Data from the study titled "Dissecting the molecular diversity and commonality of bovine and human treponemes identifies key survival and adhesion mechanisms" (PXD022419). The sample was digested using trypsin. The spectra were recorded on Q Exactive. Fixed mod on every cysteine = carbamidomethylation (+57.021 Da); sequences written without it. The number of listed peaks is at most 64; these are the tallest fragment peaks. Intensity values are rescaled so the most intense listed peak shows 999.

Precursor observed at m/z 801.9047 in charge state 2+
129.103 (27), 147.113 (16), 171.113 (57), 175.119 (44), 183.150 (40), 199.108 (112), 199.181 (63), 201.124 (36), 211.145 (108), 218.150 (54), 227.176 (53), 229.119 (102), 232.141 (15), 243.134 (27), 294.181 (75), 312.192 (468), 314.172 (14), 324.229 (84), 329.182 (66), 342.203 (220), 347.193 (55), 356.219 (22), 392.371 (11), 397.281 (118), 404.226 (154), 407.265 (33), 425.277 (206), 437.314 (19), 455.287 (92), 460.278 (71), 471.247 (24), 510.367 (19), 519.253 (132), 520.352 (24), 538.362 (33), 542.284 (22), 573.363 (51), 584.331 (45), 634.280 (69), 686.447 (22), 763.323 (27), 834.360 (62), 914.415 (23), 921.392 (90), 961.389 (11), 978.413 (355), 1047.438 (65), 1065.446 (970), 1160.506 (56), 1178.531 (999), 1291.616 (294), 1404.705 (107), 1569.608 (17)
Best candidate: TPLIISGSAEDDTQR [0.99]
Mods: none; Error: +3.2 ppm; Explained intensity: 82%; Cleavages seen: 12 of 14; Protein: Protein translocase subunit SecA (secA, A0AAE6M922)
Assignments: 175.119 (y_1), 404.226 (y_3), 519.253 (y_4), 634.280 (y_5), 763.323 (y_6), 834.360 (y_7), 921.392 (y_8), 978.413 (y_9), 1065.446 (y_10), 1178.531 (y_11), 1291.616 (y_12), 1404.705 (y_13), 199.108 (b_2), 312.192 (b_3), 425.277 (b_4), 538.362 (b_5), 961.389 (y_9-NH3), 1047.438 (y_10-H2O), 294.181 (b_3-H2O), 407.265 (b_4-H2O), 520.352 (b_5-H2O), 171.113 (a_2), 397.281 (a_4), 510.367 (a_5), 183.150 (internal PL-CO), 199.181 (internal LI-CO), 201.124 (internal IS), 211.145 (internal PL), 227.176 (internal LI), 324.229 (internal PLI), 437.314 (internal PLII)